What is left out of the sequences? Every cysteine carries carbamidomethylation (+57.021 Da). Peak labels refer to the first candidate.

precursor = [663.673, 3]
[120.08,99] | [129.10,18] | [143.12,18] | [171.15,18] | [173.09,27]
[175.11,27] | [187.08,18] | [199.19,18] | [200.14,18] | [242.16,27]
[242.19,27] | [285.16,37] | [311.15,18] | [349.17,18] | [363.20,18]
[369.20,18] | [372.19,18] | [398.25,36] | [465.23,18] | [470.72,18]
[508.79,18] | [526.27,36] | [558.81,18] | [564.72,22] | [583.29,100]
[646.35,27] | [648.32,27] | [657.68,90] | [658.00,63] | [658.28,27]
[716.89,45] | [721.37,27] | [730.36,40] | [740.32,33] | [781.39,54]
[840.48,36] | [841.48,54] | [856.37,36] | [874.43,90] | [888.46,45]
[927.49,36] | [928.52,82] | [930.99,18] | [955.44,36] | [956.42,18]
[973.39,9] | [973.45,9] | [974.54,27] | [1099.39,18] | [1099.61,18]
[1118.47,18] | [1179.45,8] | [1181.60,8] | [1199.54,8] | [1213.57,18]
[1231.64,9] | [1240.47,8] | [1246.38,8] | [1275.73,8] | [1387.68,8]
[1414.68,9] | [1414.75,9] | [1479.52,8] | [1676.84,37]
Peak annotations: y6 (646.35); y8 (888.46); y9^2 (508.79); y13^2 (716.89); y14^2 (781.39); y15 (1676.84); y16^2 (874.43); y17^2 (930.99); b2 (242.16); b9 (973.45); b13 (1414.68); y2-H2O (200.14); y13-H2O (1414.75); b8-H2O (856.37); b9-H2O (955.44); b9-NH3 (956.42); b11-NH3 (1213.57); prec-H2O^3 (657.68); prec-NH3^3 (658.00)
Matches:
1. QLADESTEVKELAEEVAK (0.99)
Modified residues: none

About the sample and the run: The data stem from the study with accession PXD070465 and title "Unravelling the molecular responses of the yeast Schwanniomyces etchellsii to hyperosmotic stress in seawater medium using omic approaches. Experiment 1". Conditions of this sample: organism: Schwanniomyces etchellsii; strain: CECT 11406; material: yeast cells. Protein cleavage by trypsin. Spectrometer: TripleTOF 6600+.